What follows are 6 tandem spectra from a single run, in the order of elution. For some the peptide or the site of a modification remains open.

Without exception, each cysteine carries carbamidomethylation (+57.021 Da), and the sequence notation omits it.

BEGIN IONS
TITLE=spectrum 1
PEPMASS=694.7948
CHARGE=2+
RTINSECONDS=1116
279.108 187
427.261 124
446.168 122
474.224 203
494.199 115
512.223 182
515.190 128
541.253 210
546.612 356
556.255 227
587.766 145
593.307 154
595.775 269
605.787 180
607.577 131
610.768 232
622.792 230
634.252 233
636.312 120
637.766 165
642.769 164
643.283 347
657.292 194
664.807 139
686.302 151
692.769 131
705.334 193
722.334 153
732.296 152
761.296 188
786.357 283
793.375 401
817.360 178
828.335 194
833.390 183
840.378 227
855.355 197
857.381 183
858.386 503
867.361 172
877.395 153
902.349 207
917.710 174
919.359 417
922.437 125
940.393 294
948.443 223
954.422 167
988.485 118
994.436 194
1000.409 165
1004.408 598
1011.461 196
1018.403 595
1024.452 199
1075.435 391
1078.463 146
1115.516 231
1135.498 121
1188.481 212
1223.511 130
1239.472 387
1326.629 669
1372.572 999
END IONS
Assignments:
- 1004.408: y8
- 1075.435: y9
- 786.357: y6
- 556.255: y4
- 657.292: y5
- 857.381: y7
- 593.307: y5-CH4SO
- 732.296: b7
- 515.190: b5-NH3
- 494.199: y8-NH3++
ID: NAQAM(ox)AETFM(ox)SR
Conf.: probable
Monoisotopic mass: 1387.5860 Da
Order taken from the database: N1-Q3, F9-R12

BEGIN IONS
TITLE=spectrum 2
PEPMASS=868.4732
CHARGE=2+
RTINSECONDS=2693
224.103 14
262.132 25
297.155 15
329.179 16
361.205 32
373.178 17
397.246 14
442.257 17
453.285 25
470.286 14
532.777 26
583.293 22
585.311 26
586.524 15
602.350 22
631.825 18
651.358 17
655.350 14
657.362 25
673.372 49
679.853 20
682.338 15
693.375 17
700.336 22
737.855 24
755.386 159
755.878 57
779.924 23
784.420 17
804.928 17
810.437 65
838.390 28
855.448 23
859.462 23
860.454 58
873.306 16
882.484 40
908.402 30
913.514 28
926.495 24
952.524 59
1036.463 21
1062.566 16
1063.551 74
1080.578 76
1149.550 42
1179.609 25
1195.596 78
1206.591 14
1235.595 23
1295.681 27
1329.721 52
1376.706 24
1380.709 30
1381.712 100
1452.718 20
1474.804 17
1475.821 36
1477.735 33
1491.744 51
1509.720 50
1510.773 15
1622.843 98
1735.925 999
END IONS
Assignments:
- 1735.925: parent
- 755.386: y15++
- 1381.712: y13
- 1622.843: y16
- 1195.596: y11
- 1080.578: y10
- 1063.551: b11
- 810.437: y7
- 952.524: y9
- 1491.744: y15-H2O
- 361.205: y3
- 926.495: b10
- 859.462: parent-H2O++
- 855.448: b9
- 602.350: y5
- 679.853: b14-NH3++
- 1452.718: y14
- 631.825: b13++
- 784.420: b8
- 1474.804: b15
- 329.179: internal LGAS
- 1062.566: y10-H2O
ID: ILGASVDQAAHAQLVDK
Conf.: secure
Monoisotopic mass: 1734.9264 Da
Order taken from the database: S5-V6, D16-K17

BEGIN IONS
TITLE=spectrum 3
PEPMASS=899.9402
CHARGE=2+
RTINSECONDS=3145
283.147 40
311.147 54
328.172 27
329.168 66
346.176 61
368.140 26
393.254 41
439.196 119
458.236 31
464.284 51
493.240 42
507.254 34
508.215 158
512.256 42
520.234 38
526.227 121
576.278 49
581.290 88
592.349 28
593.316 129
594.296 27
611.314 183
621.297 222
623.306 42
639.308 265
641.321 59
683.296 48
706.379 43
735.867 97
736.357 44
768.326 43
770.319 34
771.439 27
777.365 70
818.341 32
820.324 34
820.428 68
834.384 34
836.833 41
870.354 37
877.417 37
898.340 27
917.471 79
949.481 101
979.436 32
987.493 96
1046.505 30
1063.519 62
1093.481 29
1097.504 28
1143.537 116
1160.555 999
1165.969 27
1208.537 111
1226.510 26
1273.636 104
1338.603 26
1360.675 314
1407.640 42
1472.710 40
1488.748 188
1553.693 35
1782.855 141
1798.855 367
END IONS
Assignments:
- 1160.555: y10
- 1798.855: parent
- 1360.675: y12
- 639.308: b5
- 621.297: b5-H2O
- 1488.748: y13
- 611.314: a5
- 508.215: b4-H2O
- 526.227: b4
- 439.196: b3
- 1143.537: y10-NH3
- 1273.636: y11
- 949.481: y8
- 735.867: y13-H2O++
- 820.428: y7
- 1063.519: y9
- 464.284: y4
- 736.357: b6
- 706.379: y6
- 393.254: y3
- 283.147: a2
- 1553.693: b13
- 979.436: b8
- 1046.505: y9-NH3
- 1093.481: b9
- 592.349: y5
ID: YFQSLPNENNQAFVK
Conf.: secure
Monoisotopic mass: 1797.8686 Da
Order taken from the database: Y1-F2, V14-K15

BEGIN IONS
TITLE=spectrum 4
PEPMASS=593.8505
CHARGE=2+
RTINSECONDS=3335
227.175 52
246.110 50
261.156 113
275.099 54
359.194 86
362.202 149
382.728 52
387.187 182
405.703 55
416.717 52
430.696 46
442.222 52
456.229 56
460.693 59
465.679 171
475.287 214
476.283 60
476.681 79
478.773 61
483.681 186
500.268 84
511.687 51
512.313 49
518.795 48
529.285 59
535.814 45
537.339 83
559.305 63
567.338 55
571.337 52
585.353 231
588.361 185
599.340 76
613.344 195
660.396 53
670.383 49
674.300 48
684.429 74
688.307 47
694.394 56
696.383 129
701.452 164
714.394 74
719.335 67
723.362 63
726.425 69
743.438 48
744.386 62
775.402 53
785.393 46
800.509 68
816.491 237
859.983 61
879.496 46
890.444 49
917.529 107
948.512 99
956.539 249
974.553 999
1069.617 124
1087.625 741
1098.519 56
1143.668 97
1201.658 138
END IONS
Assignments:
- 974.553: y9
- 1087.625: y10
- 956.539: y9-H2O
- 816.491: y7
- 475.287: y4
- 588.361: y5
- 387.187: internal LGTD
- 701.452: y6
- 362.202: y3
- 1069.617: y10-H2O
- 261.156: y2
- 917.529: y8
- 599.340: b6
- 684.429: y6-NH3
- 478.773: y9-H2O++
- 571.337: y5-NH3
- 227.175: internal II
- 535.814: y10-NH3++
ID: VLGTDIILTNK
Conf.: secure
Monoisotopic mass: 1185.6969 Da
Order taken from the database: N10-K11

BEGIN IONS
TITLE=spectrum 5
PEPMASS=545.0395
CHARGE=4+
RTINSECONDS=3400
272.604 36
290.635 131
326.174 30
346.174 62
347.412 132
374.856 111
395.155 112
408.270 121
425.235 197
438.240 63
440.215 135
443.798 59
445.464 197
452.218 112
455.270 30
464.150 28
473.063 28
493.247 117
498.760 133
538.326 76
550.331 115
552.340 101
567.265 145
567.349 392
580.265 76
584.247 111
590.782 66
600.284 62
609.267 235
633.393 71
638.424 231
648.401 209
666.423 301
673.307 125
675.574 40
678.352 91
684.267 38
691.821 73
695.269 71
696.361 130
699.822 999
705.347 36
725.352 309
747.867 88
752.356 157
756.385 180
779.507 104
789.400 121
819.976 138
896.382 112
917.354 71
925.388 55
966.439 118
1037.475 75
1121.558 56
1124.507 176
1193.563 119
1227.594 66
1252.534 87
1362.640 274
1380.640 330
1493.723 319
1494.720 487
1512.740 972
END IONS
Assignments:
- 699.822: y12++
- 1494.720: y13-NH3
- 567.349: b5
- 1380.640: y12-H2O
- 1493.723: y13-H2O
- 666.423: b6
- 638.424: a6
- 648.401: b6-H2O
- 756.385: y13++
- 498.760: y8++
- 550.331: b5-NH3
- 779.507: b7
- 747.867: y13-NH3++
- 538.326: internal PDLVL
- 326.174: internal LPD
ID: KLPDLVLGTEDNRYSLSEK
Conf.: uncertain

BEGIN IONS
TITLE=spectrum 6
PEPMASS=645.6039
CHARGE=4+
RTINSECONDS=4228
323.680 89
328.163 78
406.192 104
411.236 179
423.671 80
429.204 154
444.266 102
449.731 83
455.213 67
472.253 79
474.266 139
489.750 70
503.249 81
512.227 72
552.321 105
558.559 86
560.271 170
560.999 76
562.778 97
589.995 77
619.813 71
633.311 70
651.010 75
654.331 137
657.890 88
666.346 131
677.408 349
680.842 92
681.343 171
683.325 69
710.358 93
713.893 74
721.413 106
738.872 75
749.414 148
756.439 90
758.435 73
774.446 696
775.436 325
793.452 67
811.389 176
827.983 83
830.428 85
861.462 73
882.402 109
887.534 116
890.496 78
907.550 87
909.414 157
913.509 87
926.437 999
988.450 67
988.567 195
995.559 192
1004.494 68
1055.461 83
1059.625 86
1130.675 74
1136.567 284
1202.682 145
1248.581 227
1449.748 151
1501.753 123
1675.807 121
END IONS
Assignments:
- 926.437: b9
- 774.446: y7
- 677.408: y6
- 1136.567: b11
- 1248.581: b12-NH3
- 988.567: y9
- 681.343: b13-NH3++
- 560.271: b11-NH3++
- 909.414: b9-NH3
- 1449.748: b14
- 474.266: internal PTFK
- 654.331: b6
- 1675.807: b17-NH3
- 887.534: y8
- 444.266: y8++
- 680.842: b13-H2O++
- 756.439: y7-H2O
- 657.890: y13++
- 1059.625: y10
- 503.249: b10-H2O++
- 589.995: y17+++
- 1130.675: y11
- 713.893: y14-NH3++
- 633.311: b12++
- 455.213: b9-NH3++
ID: TGRNPQTGNPIEIAAATLPTFKPGK
Conf.: probable
Monoisotopic mass: 2578.3867 Da
Order taken from the database: T1-Q6, T7-G8, P10-I11, I13-A14, T20-K25

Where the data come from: Proteins were cut into peptides with trypsin. Mass spectrometer: timsTOF Pro.